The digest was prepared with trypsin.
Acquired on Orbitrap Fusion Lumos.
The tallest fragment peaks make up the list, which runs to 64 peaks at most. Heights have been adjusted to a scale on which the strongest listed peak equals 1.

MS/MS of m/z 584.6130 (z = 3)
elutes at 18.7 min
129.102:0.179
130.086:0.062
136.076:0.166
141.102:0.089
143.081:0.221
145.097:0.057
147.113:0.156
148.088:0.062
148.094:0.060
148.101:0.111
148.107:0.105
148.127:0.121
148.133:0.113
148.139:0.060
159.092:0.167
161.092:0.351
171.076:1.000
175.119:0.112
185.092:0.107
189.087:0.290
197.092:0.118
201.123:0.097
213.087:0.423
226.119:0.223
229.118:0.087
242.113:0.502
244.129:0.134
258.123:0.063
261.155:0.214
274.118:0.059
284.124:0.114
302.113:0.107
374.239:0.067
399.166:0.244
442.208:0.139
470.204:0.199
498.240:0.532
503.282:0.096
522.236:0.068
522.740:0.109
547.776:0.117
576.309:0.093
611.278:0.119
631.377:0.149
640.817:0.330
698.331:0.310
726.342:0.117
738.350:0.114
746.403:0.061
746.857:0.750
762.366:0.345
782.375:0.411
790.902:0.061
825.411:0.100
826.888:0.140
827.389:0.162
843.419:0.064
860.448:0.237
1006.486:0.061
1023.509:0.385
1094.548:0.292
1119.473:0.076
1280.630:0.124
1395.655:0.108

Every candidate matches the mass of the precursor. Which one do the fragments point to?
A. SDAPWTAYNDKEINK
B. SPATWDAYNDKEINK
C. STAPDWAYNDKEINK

STAPDWAYNDKEINK, listed as C. Matched b and y ions per candidate: 10 for A, 13 for B and 17 for C.

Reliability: 99%
Matched peaks: 147.11 y1, 261.16 y2, 374.24 y3, 503.28 y4, 631.38 y5, 746.40 y6, 860.45 y7, 1023.51 y8, 1094.55 y9, 547.78 y9++, 1280.63 y10, 640.82 y10++, 1395.66 y11, 698.33 y11++, 746.86 y12++, 498.24 y12+++, 782.38 y13++, 189.09 b2, 129.10 y1-H2O, 130.09 y1-NH3, 244.13 y2-NH3, 843.42 y7-NH3, 1006.49 y8-NH3, 738.35 y12-NH3++, 171.08 b2-H2O, 242.11 b3-H2O, 161.09 a2, 185.09 int. PD-CO, 213.09 int. PD, 258.12 int. WA, 274.12 int. DW-CO, 284.12 int. APD, 302.11 int. DW, 399.17 int. PDW, 470.20 int. APDW, 136.08 immonium Y, 159.09 immonium W